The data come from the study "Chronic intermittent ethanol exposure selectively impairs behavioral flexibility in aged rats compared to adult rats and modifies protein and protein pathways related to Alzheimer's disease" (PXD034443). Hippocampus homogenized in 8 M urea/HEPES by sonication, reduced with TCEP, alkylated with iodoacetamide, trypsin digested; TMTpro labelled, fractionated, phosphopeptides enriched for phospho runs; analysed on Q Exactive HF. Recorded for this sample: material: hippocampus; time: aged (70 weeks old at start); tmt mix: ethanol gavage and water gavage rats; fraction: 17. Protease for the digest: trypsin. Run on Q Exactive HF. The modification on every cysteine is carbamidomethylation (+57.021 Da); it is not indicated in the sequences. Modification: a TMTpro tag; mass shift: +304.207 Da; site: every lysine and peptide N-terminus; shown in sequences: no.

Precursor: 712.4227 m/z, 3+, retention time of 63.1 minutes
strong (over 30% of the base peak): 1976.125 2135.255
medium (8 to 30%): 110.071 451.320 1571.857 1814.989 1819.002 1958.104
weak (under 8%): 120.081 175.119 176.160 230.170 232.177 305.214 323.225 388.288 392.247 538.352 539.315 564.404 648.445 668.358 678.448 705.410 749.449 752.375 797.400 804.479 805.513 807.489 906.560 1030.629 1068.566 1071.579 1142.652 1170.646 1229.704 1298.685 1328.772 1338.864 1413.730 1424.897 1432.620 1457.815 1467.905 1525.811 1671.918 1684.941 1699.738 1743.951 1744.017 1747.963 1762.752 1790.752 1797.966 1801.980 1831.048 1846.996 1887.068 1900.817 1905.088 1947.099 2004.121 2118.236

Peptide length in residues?
Its length is 10 residues.

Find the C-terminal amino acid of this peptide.
K (lysine).

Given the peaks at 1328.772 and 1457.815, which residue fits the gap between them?
The peaks are 129.043 apart, matching glutamate (E) with residue mass 129.043.

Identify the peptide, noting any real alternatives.
SFEEKVENLK 99%

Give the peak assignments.
451.32 -> y1, 564.40 -> y2, 678.45 -> y3, 807.49 -> y4, 906.56 -> y5, 1338.86 -> y6, 1467.91 -> y7, 1744.02 -> y9, 392.25 -> b1, 539.32 -> b2, 668.36 -> b3, 797.40 -> b4, 1229.70 -> b5, 1328.77 -> b6, 1457.82 -> b7, 1571.86 -> b8, 1684.94 -> b9, 2135.26 -> prec, 120.08 -> Imm-F, 305.21 -> tag ion

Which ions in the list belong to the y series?
y1, y2, y3, y4, y5, y6, y7 and y9.

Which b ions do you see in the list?
b1, b2, b3, b4, b5, b6, b7, b8 and b9.